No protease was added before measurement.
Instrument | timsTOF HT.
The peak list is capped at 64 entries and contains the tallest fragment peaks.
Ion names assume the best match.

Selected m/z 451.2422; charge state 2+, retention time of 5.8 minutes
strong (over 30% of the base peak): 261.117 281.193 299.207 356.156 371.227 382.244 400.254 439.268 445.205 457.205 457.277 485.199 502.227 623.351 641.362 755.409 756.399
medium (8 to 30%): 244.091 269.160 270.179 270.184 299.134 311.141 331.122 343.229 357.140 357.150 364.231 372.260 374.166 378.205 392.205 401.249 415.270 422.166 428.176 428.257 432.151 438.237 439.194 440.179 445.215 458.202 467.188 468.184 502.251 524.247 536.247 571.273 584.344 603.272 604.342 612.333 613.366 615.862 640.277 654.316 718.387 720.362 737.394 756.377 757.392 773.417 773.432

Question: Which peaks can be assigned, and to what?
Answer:
| m/z | ion |
|---|---|
| 261.117 | y2 +NQ |
| 445.205 | y4 +PS |
| 502.227 | y5 +G |
| 603.272 | y6 +T |
| 299.207 | b3 +GKL |
| 400.254 | b4 +T |
| 457.277 | b5 +G |
| 641.362 | b7 +PS |
| 755.409 | b8 +N |
| 378.205 | b8 2+ |
| 244.091 | y2-NH3 |
| 331.122 | y3-NH3 |
| 428.176 | y4-NH3 |
| 485.199 | y5-NH3 |
| 281.193 | b3-H2O |
| 382.244 | b4-H2O |
| 439.268 | b5-H2O |
| 623.351 | b7-H2O |
| 737.394 | b8-H2O |
| 372.260 | a4 |
| 613.366 | a7 |
| 299.134 | internal-PSN |
| 356.156 | internal-GPSN |

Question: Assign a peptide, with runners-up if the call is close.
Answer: {"GKLTGPSNQ": "confident, 99%"}

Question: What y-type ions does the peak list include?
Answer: y2, y4, y5 and y6.

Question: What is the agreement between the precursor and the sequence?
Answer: A theoretical m/z of 451.2405 puts the error at +3.7 ppm.